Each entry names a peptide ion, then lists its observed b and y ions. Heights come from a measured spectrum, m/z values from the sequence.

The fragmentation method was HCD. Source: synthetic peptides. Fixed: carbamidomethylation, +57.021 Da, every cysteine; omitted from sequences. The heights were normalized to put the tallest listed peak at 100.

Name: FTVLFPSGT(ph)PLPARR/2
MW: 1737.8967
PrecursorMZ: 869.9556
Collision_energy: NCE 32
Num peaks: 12
175.119 43 y1
249.123 25 b2
348.192 28 b3
461.276 41 b4
499.310 36 y4
566.287 15 y10^2
608.344 9 b5
639.821 10 y11^2
696.363 18 y12^2
709.447 100 y6
1131.567 46 y10
1278.635 10 y11

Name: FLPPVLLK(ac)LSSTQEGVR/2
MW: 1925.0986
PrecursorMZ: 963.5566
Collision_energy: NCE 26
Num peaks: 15
261.160 2 b2
667.418 1 b6
776.390 1 y7
780.502 1 b7
784.954 1 y14^2
833.480 100 y15^2
863.422 3 y8
950.607 1 b8
976.506 3 y9
1063.691 1 b9
1146.611 3 y10
1259.695 3 y11
1372.779 2 y12
1568.901 3 y14
1665.953 1 y15

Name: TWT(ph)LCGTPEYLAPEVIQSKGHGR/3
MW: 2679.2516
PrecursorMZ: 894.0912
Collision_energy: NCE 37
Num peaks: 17
175.119 7 y1
232.140 5 y2
288.134 19 b2
426.221 12 y4
469.148 10 b3
554.316 6 y5
604.331 26 y11^2
639.849 7 y12^2
641.348 18 y6
769.406 22 y7
882.490 23 y8
890.971 5 y16^2
981.559 13 y9
1110.601 6 y10
1207.654 100 y11
1278.691 32 y12
1391.775 11 y13

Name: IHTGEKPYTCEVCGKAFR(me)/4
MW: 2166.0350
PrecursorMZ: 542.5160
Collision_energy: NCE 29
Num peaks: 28
189.135 3 y1
251.150 45 b2
296.682 2 y5^2
336.203 3 y2
352.198 4 b3
376.697 8 y6^2
407.240 12 y3
426.231 8 y7^2
490.753 2 y8^2
501.236 15 y12^3
535.335 3 y4
538.262 100 b5
543.934 6 y13^3
570.768 9 y9^2
592.357 15 y5
605.955 9 y15^3
621.292 22 y10^2
639.638 74 y16^3
658.801 3 b11^2
666.357 4 b6
685.324 4 y17^3
702.824 12 y11^2
708.335 1 b12^2
751.350 38 y12^2
752.387 27 y6
815.397 2 y13^2
851.456 5 y7
980.498 2 y8

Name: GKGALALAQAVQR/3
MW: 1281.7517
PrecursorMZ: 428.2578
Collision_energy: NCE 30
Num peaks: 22
175.119 18 y1
186.124 7 b2
201.627 4 y3^2
249.655 1 b6^2
301.174 3 y5^2
303.178 27 y2
306.197 4 b7^2
314.182 5 b4
336.693 2 y6^2
341.716 5 b8^2
393.235 2 y7^2
402.246 47 y3
427.266 15 b5
473.283 100 y4
498.303 72 b6
601.342 68 y5
611.388 48 b7
672.379 43 y6
682.425 16 b8
785.463 4 y7
810.483 4 b9
881.520 3 b10